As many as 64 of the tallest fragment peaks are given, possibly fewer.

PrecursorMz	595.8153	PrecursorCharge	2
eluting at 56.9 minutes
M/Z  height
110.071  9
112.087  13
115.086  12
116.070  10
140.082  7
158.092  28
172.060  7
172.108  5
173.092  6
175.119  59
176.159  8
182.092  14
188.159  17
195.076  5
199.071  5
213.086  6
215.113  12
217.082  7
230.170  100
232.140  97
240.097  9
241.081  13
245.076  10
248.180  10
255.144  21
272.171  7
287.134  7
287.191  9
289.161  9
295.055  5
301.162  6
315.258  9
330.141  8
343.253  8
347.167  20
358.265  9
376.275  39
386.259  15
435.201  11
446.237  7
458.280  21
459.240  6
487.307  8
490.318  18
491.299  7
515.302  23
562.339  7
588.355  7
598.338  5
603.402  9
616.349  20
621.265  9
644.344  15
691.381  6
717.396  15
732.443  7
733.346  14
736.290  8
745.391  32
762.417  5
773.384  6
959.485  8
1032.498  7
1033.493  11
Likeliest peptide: (tmt)-LDGTEVN(deam)GR (very high, 99%)
Modified residues: a TMT 6/10/11-plex tag on the N-terminus and deamidation on N7; Molecular formula: C46[13C]4H84N13[15N]O19; Monoisotopic mass: 1189.6142 Da; Precursor mass error: +1.6 ppm; Share of listed intensity explained: 55%; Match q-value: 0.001; Protein's organism: Homo sapiens; Neutral mass: 1189.616 Da
Peak identities:
mz,ion
112.087,R-NH3 immonium
158.092,y1-NH3
175.119,y1
215.113,y2-NH3
230.170,cleaved tag
232.140,y2
315.258,a1
330.141,y3-NH3
343.253,b1
347.167,y3
446.237,y4
458.280,b2
487.307,a3
515.302,b3
588.355,a4
598.338,b4-H2O
616.349,b4
717.396,a5
733.346,y7
745.391,b5
959.485,b7

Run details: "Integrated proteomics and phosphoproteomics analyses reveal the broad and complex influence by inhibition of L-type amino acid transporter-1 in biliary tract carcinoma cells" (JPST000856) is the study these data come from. This one is from Homo sapiens. Experimental condition: strain: KKU-213; material: biliary tract cancer cells; extract: whole proteome. Protein digestion was performed with trypsin. Mass spectrometer used: Q Exactive.